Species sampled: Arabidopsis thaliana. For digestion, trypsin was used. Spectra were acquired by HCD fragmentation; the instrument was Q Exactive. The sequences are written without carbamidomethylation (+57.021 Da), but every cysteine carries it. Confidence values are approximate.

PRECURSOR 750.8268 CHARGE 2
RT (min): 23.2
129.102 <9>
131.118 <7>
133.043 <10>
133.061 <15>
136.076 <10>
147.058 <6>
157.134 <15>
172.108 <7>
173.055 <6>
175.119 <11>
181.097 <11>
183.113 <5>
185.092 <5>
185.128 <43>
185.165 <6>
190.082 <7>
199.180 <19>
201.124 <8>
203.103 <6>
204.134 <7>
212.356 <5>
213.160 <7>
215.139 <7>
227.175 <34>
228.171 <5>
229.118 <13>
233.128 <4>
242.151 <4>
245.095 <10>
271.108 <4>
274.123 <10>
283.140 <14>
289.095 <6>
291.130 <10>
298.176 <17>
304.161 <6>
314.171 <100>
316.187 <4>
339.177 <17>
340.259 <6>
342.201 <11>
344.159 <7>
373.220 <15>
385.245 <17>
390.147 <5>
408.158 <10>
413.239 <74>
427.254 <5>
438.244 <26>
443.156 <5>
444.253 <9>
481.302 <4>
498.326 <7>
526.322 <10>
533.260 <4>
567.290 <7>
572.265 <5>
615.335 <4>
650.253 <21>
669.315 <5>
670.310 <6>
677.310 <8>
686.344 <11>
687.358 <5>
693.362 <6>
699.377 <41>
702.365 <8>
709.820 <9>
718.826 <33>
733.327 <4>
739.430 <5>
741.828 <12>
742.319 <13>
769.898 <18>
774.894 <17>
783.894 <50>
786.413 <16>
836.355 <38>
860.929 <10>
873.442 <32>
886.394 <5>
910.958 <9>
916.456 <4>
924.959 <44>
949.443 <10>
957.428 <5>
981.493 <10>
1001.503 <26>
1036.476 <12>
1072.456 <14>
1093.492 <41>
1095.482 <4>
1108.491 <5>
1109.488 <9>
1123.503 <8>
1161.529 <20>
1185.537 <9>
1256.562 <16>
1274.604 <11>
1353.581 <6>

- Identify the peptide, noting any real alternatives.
  M(ox)PYGSLSVGCEER, probability 99%

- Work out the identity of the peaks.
    133.04 imm C(cam)
  136.08 imm Y
  175.12 y1
  181.10 b2-CH4SO
  245.10 b2
  304.16 y2
  344.16 b3-CH4SO
  390.15 b3-H2O
  408.16 b3
  650.25 y5
  677.31 y12^2
  718.83 p-CH4SO^2
  741.83 p-H2O^2
  742.32 p-NH3^2
  836.36 y7
  949.44 y8
  1036.48 y9
  1093.49 y10
  1256.56 y11
Likely co-fragmented peptide: TTLIDASEHDVDGK (2+), giving b2 203.10, y2 204.13, b3 316.19, y5 533.26, b6 615.34, y6 670.31, b7 702.37, y8 886.39, y9 957.43, y10 1072.46, y11 1185.54